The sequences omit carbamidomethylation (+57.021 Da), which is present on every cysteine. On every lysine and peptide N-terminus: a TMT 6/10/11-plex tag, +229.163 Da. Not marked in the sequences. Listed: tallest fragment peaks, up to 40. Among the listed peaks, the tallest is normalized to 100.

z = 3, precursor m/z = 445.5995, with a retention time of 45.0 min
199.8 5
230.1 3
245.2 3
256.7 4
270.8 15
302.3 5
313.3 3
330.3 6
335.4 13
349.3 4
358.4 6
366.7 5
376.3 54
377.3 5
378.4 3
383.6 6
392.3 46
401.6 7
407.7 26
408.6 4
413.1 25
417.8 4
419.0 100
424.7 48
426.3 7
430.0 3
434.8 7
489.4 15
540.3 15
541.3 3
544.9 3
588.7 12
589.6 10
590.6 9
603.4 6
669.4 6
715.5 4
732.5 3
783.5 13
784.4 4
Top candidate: QPYNNLK
Confidence: 0.90
Other candidates: n/a
Modified residues: only the fixed ones; Molecular formula: C55[13C]8H101N13[15N]2O16; Precursor error: +0.5 ppm; Matched intensity: 18%; Bond coverage: 2 of 6; Species: Mus musculus
Annotated peaks: y1 (376.3), y3 (603.4), b4 (732.5), b4 2+ (366.7), a1 (330.3), y2 or y6 2+ (489.4), y1 M+1 (377.3)

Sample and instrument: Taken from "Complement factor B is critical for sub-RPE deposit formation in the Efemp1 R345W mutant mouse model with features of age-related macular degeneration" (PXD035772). This sample is of Mus musculus origin. Proteins were digested with trypsin. Spectra were acquired by CID fragmentation; the instrument was Orbitrap Fusion Lumos. Fragment m/z values are accurate only to about 0.5.